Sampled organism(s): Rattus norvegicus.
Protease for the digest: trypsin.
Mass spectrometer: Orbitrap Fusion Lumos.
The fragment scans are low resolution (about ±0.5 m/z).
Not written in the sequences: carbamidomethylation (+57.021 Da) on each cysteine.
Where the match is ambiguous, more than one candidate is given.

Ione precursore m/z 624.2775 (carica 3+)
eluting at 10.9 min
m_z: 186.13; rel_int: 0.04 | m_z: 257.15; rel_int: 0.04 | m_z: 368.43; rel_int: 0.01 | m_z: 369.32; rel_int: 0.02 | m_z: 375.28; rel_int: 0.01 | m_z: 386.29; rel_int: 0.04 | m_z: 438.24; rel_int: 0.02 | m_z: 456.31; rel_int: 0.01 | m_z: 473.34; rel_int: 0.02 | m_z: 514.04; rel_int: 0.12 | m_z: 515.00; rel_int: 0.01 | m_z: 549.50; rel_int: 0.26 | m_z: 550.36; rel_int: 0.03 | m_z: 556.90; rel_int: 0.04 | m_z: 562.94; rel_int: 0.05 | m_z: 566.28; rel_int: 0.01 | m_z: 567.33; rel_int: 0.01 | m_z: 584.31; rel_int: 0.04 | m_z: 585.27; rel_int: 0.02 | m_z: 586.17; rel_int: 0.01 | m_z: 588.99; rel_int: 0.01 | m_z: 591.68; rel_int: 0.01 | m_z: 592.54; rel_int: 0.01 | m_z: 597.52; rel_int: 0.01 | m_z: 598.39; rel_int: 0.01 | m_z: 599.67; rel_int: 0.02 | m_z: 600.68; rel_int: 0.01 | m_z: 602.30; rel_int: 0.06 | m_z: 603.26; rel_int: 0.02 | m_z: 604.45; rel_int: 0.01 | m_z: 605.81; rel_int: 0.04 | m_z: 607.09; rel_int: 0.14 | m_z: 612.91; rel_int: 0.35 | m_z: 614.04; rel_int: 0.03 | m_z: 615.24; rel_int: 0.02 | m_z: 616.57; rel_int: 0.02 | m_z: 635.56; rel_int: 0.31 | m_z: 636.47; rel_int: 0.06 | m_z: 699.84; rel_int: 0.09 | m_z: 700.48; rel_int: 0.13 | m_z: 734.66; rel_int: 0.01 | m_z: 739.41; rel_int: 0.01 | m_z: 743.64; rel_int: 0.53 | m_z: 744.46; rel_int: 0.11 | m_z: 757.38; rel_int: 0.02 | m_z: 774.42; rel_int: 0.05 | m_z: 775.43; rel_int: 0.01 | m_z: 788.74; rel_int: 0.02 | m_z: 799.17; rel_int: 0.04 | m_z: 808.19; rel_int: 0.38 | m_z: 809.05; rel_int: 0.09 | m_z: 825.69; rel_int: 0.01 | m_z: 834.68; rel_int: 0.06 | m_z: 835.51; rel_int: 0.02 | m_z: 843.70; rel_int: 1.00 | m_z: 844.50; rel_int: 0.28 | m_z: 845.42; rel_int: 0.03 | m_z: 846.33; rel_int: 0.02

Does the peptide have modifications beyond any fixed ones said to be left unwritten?
Negative.

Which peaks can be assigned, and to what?
mz,ion
514.04,y9^2
549.50,y10^2 +A
607.09,y11^2 +D
635.56,y12^2 +G
699.84,y13^2 +E
743.64,y14^2 +S
808.19,y15^2 +E
843.70,y16^2 +A
186.13,b2 +GQ
257.15,b3 +A
386.29,b4 +E
774.42,b8
845.42,b9 +A
584.31,b6-H2O

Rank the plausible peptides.
GQAESEGDAPGPREDAER
Certainty: confident

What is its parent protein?
Cell growth regulator with EF hand domain protein 1 (Cgref1, P97586), residues 224 to 241.

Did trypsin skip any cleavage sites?
1, C-terminal to R13.

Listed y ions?
y9, y10, y11, y12, y13, y14, y15 and y16.

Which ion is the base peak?
Peak at m/z 843.70, assigned y16^2: the last 16 residues (AESEGDAPGPREDAER), charge 2+.